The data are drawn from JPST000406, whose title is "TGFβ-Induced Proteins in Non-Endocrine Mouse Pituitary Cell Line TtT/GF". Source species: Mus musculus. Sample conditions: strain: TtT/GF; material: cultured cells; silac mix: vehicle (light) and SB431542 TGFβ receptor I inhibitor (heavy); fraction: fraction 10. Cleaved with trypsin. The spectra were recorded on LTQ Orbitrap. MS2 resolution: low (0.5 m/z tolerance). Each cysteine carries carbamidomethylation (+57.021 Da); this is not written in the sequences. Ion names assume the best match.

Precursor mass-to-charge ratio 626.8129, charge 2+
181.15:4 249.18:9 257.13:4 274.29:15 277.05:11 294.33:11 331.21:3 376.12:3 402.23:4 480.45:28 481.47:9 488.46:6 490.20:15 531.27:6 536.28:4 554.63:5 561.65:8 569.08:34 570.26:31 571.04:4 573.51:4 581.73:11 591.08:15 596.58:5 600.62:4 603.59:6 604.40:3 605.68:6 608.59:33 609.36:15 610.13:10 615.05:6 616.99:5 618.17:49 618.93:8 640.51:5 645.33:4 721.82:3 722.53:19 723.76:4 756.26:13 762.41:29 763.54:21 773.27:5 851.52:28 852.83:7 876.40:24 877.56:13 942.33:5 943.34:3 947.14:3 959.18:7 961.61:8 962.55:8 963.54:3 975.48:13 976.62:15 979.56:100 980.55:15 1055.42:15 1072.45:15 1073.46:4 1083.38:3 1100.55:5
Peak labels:
- 181.15: y(1)
- 294.33: y(2)
- 480.45: y(3)
- 608.59: y(4)
- 722.53: y(5)
- 851.52: y(6)
- 979.56: y(7)
- 274.29: b(2)
- 402.23: b(3)
- 531.27: b(4)
- 645.33: b(5)
- 1072.45: b(8)
- 961.61: y(7)-H2O
- 962.55: y(7)-NH3
- 618.17: parent-H2O 2+
- 481.47: y(3) isotope
- 963.54: y(7)-NH3 isotope
- 980.55: y(7) isotope
- 1073.46: b(8) isotope
Hits:
* LCQENQWLR(+6.02) (99%)
PTMs: a heavy SILAC label on R9 | Precursor mass error: -1.1 ppm | Matched intensity: 46% | Measured neutral mass: 1251.611 Da